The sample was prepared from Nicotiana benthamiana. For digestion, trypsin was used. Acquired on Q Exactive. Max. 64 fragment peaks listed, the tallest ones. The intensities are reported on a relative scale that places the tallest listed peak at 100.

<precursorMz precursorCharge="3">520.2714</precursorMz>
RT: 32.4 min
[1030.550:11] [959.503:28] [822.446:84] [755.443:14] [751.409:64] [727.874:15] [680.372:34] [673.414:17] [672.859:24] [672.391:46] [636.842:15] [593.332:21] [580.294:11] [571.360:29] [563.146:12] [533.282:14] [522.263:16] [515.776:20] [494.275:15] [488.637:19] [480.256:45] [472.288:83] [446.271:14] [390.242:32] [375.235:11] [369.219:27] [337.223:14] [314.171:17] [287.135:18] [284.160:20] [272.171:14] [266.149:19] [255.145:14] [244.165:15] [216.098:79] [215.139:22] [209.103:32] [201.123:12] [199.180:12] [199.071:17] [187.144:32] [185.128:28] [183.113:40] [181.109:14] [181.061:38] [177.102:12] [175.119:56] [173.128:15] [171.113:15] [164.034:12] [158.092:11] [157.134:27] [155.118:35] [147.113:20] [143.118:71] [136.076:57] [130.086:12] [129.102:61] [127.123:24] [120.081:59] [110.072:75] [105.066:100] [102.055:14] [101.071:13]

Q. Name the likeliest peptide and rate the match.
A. SQALEAHAASFASLR, high, 99%

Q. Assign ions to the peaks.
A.
ion	m/z
y1	175.119
y3	375.235
y4	446.271
y6	680.372
y7	751.409
y8	822.446
y9	959.503
y9²⁺	480.256
y10	1030.550
y10²⁺	515.776
y11²⁺	580.294
y12²⁺	636.842
b2	216.098
b3	287.135
y1-NH3	158.092
y14-NH3²⁺	727.874
b2-NH3	199.071
ALE internal	314.171
imm(Q)	101.071
imm(E)	102.055
imm(H)	110.072
imm(F)	120.081

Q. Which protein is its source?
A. Clathrin heavy chain (LOC104211205, A0A1U7UQZ7, Nicotiana sylvestris), residues 201 to 215; number of other genes with the same peptide: 1.

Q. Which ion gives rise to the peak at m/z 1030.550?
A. m/z 1030.550 is due to y10, that is, the last 10 residues (AHAASFASLR), charge 1+.

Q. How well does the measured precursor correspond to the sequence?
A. A theoretical m/z of 520.2706 puts the error at +1.5 ppm.

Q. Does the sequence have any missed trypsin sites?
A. None were missed.